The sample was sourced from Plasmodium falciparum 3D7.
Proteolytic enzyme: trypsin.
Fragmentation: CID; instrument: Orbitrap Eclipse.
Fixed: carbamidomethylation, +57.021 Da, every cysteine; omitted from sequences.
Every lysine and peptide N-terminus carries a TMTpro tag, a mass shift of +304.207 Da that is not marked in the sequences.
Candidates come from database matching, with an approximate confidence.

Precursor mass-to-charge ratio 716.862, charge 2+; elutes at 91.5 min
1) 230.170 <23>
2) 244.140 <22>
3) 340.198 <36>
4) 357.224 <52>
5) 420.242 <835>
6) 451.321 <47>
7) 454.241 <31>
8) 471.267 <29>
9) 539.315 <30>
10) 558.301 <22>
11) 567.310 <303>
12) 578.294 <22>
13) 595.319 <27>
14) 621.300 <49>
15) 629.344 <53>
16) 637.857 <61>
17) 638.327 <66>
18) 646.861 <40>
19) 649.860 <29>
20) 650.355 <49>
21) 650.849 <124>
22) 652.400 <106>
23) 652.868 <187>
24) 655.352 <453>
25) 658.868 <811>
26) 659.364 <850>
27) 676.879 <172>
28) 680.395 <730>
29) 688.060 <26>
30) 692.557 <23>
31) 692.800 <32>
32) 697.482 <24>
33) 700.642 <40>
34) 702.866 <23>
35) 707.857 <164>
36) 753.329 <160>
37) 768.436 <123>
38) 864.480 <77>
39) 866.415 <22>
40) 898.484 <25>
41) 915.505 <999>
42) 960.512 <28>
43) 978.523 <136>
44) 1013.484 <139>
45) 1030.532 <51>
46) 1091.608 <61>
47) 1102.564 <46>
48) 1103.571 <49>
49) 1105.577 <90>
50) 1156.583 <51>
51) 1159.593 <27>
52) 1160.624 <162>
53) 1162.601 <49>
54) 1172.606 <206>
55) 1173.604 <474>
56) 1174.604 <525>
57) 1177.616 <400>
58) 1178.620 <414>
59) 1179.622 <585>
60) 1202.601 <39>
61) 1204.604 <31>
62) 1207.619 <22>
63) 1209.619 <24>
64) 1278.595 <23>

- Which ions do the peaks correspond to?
  244.140,y2-H3PO4
357.224,y3-H3PO4
420.242,b1
471.267,y4-H3PO4
539.315,a2
558.301,y5-H3PO4
567.310,b2
652.400,a3
655.352,y6-H3PO4
680.395,b3
707.857,p-H2O^2
753.329,y6
768.436,y7-H3PO4
864.480,b5
866.415,y7
915.505,y8-H3PO4
960.512,b6-H2O
978.523,b6
1013.484,y8
1091.608,b7
1160.624,b8-H3PO4

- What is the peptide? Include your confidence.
  1. DFLPSNLS[Phospho]R | 99%

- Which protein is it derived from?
  Kelch protein K13 (PF3D7_1343700, Q8IDQ2), residues 93 to 101.

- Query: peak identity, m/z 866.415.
  The ion y7 accounts for m/z 866.415: the last 7 residues (LPSNLSR), charge 1+.

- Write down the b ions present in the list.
  b1, b2, b3, b5, b6 and b7.

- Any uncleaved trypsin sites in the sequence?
  Zero missed sites.